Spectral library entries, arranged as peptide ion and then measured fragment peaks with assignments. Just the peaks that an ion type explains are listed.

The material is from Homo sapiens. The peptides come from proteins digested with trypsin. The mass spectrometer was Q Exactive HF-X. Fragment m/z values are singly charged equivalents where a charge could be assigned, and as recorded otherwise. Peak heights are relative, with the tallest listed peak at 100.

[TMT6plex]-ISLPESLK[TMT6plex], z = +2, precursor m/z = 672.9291
227.103 ... 3 internal-PE
230.171 ... 100 intact tag
314.135 ... 3 internal-PES
315.260 ... 31 a1
343.255 ... 39 b1
376.276 ... 27 y1
402.292 ... 3 a2
412.276 ... 4 b2-H2O
430.287 ... 34 b2
489.361 ... 6 y2
515.376 ... 9 a3
525.360 ... 4 b3-H2O
543.371 ... 17 b3
576.392 ... 12 y3
705.435 ... 3 y4
741.472 ... 15 a5
769.467 ... 4 b5
802.489 ... 36 y5
856.500 ... 4 b6
915.572 ... 4 y6
969.586 ... 3 b7
1002.608 ... 13 y7
Match probability: 98%

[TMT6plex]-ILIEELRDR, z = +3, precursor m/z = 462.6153
102.055 ... 11 immonium E
112.087 ... 6 immonium R-NH3
175.119 ... 32 y1
230.170 ... 35 intact tag
271.656 ... 3 y4-NH3 2+
290.146 ... 8 y2
315.259 ... 10 a1
343.254 ... 30 b1
385.217 ... 3 internal-LRD
428.344 ... 4 a2
429.220 ... 8 y3-NH3
456.338 ... 46 b2
542.305 ... 11 y4-NH3
559.331 ... 52 y4
569.422 ... 18 b3
671.348 ... 7 y5-NH3
688.373 ... 14 y5
698.466 ... 14 b4
800.391 ... 12 y6-NH3
827.508 ... 9 b5
913.474 ... 5 y7-NH3
930.499 ... 5 y7
1026.558 ... 5 y8-NH3
1043.584 ... 16 y8
1211.724 ... 7 b8
1385.831 ... 100 prec
Match probability: 99%

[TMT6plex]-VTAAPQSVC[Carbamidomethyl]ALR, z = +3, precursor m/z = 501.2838
133.043 ... 7 immonium C(cam)
158.093 ... 5 y1-NH3
175.119 ... 25 y1
230.171 ... 100 intact tag
271.177 ... 5 y2-NH3
288.204 ... 7 y2
301.244 ... 7 a1
329.239 ... 12 b1
359.240 ... 6 y3
412.276 ... 5 b2-H2O
430.284 ... 50 b2
473.329 ... 19 a3
483.313 ... 6 b3-H2O
519.271 ... 26 y4
544.366 ... 13 a4
572.361 ... 95 b4
618.340 ... 13 y5
705.372 ... 46 y6
816.404 ... 15 y7-NH3
833.430 ... 15 y7
913.458 ... 5 y8-NH3
930.483 ... 7 y8
Match probability: 99%

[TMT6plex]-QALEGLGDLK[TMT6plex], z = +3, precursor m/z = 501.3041
102.055 ... 7 immonium E
143.118 ... 8 internal-GL-CO
171.113 ... 4 internal-GL
230.170 ... 53 intact tag
330.233 ... 4 a1
358.229 ... 21 b1
376.276 ... 100 y1
401.270 ... 4 a2
429.266 ... 39 b2
489.360 ... 42 y2
514.353 ... 7 a3
542.350 ... 31 b3
604.387 ... 11 y3
643.398 ... 6 y4-H2O
661.409 ... 33 y4
671.393 ... 22 b4
710.403 ... 3 b5-H2O
728.415 ... 56 b5
813.503 ... 3 y6-H2O
1013.547 ... 5 b8
Match probability: 99%

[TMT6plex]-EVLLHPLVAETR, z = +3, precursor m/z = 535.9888
110.071 ... 100 immonium H
112.087 ... 3 immonium R-NH3
158.093 ... 5 y1-NH3
175.119 ... 21 y1
183.149 ... 19 internal-PL-CO
211.144 ... 15 internal-PL
230.170 ... 49 intact tag
259.140 ... 3 y2-NH3
276.167 ... 21 y2
310.212 ... 3 internal-PLV
331.216 ... 4 a1
359.213 ... 11 b1
393.230 ... 3 y7 2+
430.286 ... 5 a2
458.281 ... 22 b2
476.246 ... 9 y4
543.371 ... 5 a3
571.365 ... 57 b3
575.315 ... 24 y5
656.455 ... 6 a4
684.450 ... 39 b4
688.399 ... 15 y6
785.452 ... 37 y7
821.508 ... 8 b5
Match probability: 99%